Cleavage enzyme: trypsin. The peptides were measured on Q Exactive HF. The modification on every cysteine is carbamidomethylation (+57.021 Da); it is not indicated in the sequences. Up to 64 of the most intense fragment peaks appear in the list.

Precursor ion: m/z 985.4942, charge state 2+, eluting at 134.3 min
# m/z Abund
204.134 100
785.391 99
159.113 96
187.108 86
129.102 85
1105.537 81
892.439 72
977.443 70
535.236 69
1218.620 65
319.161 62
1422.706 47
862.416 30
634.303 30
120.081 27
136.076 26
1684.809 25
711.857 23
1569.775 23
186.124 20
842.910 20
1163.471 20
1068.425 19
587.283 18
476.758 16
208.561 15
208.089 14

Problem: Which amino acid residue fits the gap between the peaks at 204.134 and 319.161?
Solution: Between the peaks lies a gap of 115.027, matching aspartate (D), for which the residue mass is 115.027.

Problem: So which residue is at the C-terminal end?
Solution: Lysine (K)

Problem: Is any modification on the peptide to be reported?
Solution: No, nothing to report.

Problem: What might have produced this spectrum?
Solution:
1) SVVDFGFVKDIEVSEDGK (0.99)

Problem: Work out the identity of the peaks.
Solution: imm(F) 120.081, y1-H2O 129.102, a2 159.113, y2-H2O 186.124, b2 187.108, y2 204.134, y3 319.161, y5 535.236, b6-H2O 587.283, y6 634.303, y13^2+ 711.857, y14^2+ 785.391, y15^2+ 842.910, y16^2+ 892.439, y11 1218.620, y13 1422.706, y14 1569.775, y15 1684.809

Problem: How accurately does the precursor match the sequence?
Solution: A theoretical m/z of 985.4913 puts the error at +2.9 ppm.

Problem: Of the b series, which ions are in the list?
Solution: b2.

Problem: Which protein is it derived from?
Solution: Iron-sulfur cluster carrier protein (NAMH_0347, B9L812, Nautilia profundicola), residues 20 to 37.

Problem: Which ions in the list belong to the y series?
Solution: y2, y3, y5, y6, y11, y13, y14, y15 and y16.